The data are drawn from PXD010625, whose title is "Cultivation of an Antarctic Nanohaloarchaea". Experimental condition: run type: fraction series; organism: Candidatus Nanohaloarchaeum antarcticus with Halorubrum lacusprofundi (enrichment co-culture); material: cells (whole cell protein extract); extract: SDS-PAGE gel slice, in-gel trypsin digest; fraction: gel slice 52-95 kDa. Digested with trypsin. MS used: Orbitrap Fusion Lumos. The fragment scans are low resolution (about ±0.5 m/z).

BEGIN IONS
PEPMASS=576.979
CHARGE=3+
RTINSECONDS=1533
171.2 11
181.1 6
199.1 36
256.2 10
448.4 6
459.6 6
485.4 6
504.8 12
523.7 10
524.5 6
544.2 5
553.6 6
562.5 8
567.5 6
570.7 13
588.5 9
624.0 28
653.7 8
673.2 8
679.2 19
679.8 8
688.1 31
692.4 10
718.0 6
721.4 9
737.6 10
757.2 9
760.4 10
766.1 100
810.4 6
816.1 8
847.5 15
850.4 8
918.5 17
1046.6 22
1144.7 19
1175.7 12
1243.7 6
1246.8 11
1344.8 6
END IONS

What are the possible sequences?
VVGVQAEGAASAGESLKR - 99%

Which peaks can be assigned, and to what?
y16^2 766.1, b2 199.1, y14^2 688.1, y13^2 624.0, y11 1046.6, y9 918.5, y8 847.5, y12 1175.7, y13 1246.8, a2 171.2, y15^2 737.6, y7 760.4, y11^2 523.7, b3 256.2, y12^2 588.5, b2-18 181.1, y17^3 544.2

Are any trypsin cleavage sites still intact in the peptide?
The count is 1, after K17.

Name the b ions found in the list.
b2 and b3.

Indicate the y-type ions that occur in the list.
y7, y8, y9, y11, y12, y13, y14, y15, y16 and y17.

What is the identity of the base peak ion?
The ion observed at m/z 766.1 is y16^2. It represents the last 16 residues (GVQAEGAASAGESLKR), charge 2+.